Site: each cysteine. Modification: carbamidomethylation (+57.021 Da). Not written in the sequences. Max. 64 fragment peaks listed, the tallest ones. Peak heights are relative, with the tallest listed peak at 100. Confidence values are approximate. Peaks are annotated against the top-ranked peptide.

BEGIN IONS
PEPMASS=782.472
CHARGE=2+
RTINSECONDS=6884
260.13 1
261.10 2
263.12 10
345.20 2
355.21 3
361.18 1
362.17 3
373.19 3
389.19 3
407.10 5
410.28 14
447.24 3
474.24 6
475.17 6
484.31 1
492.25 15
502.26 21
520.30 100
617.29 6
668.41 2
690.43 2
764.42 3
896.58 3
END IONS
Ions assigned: y2 = 263.12, y3 = 362.17, y4 = 475.17, b3 = 373.19, b4 = 520.30, b3-H2O = 355.21, b4-H2O = 502.26, a3 = 345.20, a4 = 492.25
Top hit: LKMFAKELKLVFP
P(correct): 30%
Not ruled out: ALPSSLVPLEKPVTL, probability 20%
Neutral mass: 1562.929 Da

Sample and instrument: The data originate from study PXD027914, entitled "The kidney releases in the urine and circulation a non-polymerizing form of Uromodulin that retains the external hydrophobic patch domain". The sample comes from Homo sapiens. Recorded for this sample: method: Orbitrap Fusion Lumos, chymotrypsin digest, CID. The sample was digested using chymotrypsin. Fragmentation was done with CID. The fragment scans are low resolution (about ±0.5 m/z).